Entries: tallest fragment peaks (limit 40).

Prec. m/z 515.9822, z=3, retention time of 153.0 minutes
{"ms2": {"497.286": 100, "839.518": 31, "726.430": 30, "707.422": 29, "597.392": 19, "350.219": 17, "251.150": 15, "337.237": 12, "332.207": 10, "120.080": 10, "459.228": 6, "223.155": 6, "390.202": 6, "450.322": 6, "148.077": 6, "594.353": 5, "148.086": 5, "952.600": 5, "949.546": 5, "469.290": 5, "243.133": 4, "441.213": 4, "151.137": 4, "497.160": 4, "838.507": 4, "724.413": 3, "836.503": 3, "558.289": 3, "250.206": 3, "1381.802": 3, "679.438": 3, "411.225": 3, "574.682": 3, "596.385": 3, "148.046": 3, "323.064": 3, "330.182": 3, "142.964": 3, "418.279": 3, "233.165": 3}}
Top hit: HLVFPLLEFLSVK[Label:2H(4)] - 99%
Formula: C77H116[2H]4N16O17; Calculated mass: 1544.9268 Da; Precursor error: -1.3 ppm; Explained intensity: 80%; Cleavages seen: 11 of 12; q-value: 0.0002; Protein match: Eukaryotic translation initiation factor 3 subunit E (EIF3E, P60228); Residues: 17-29; Organism: Homo sapiens; Order not shown by the fragments: H1-L2
Ions assigned:
151.137,y1
250.206,y2
337.237,y3
450.322,y4
597.392,y5
726.430,y6
839.518,y7
952.600,y8
251.150,b2
350.219,b3
497.286,b4
707.422,b6
949.546,b8
332.207,b3-H2O
223.155,a2
469.290,a4
243.133,internal LE
390.202,internal LEF
120.080,imm(F)

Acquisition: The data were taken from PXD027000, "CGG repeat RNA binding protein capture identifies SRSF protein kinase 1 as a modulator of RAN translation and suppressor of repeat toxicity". In terms of species, the sample is from Homo sapiens. Recorded for this sample: strain: HEK293T; material: cells; extract: FLAG pull-down of PP7-tagged RNA. Digestion was done with trypsin. Peptides were fragmented with HCD and the spectra were recorded on Orbitrap Fusion.